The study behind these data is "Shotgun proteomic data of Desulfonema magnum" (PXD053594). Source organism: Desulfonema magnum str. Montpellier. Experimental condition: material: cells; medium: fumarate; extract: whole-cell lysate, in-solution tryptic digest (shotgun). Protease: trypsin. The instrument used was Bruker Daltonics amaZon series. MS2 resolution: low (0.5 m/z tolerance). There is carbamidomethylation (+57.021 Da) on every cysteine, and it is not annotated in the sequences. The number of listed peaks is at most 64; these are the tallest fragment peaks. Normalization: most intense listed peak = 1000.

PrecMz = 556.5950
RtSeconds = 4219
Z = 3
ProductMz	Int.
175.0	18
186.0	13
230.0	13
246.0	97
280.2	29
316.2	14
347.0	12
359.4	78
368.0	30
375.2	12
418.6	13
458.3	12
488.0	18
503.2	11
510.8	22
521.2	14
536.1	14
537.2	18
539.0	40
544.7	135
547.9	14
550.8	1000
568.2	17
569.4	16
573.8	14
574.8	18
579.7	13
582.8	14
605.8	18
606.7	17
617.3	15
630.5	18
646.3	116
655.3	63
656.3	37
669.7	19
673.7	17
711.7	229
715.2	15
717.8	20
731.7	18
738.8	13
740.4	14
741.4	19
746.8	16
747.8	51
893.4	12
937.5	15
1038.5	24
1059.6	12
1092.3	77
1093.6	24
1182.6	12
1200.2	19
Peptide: TSDMAGDGTTTATVLAR
Conf.: 0.99
Calculated mass: 1666.7832 Da
Backbone bonds with an ion: 6 of 16
Protein match: Chaperonin GroEL (groL, A0A975BVW0)
Annotation:
precursor-H2O+++: 550.8
b15++: 711.7
y11-H2O++: 544.7
b14-H2O++: 646.3
y2+: 246.0
y3+: 359.4
b14++: 655.3
b16++: 747.8
b8++: 368.0
y5++: 280.2
b11+: 1038.5
b11-H2O++: 510.8